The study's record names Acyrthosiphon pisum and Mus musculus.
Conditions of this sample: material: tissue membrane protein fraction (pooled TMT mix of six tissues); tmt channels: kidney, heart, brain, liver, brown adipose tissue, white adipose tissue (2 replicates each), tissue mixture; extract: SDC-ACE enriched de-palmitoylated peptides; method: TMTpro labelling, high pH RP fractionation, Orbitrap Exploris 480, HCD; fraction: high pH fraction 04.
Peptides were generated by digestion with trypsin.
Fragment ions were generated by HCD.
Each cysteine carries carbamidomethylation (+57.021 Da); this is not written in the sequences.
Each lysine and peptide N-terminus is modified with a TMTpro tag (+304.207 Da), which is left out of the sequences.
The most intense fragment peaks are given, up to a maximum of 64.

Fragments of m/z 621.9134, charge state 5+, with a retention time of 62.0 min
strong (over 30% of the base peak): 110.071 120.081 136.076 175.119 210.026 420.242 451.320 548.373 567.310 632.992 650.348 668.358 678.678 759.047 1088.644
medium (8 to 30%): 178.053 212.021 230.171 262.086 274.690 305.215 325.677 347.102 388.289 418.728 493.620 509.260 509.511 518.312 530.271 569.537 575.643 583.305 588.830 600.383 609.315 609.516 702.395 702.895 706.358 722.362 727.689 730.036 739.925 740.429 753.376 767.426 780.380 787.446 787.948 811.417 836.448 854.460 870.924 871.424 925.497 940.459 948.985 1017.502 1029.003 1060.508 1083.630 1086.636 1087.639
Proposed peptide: DFTVSAM(ox)HGDMDQKERDVIMR (prob. 90%); or DFTVSAMHGDM(ox)DQKERDVIMR (prob. 5%)
The site of the modification is ambiguous.
PTMs: oxidation on M7
Elemental formula: C118[13C]14H215N33[15N]4O42S3
Calculated monoisotopic mass: 3104.5339 Da
Explained intensity: 47%
Bonds covered: 12 of 20
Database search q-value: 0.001
Precursor neutral mass: 3104.531 Da
Order not shown by the fragments: G9-D10, M11-D12, Q13-D17, V18-M20
Assignments (best match): 110.071: immonium H | 120.081: immonium F | 175.119: y1 | 305.215: tag ion | 420.242: b1 | 493.620: y9^3+ | 518.312: y4 | 567.310: b2 | 575.643: y11^3+ | 632.992: y13^3+ | 650.348: b3-H2O | 668.358: b3 | 678.678: y14^3+ | 727.689: y15^3+ | 739.925: y9^2+ | 740.429: y9^2+ iso1 | 767.426: b4 | 780.380: y17^3+ | 836.448: b5-H2O | 854.460: b5 | 925.497: b6 | 948.985: y13^2+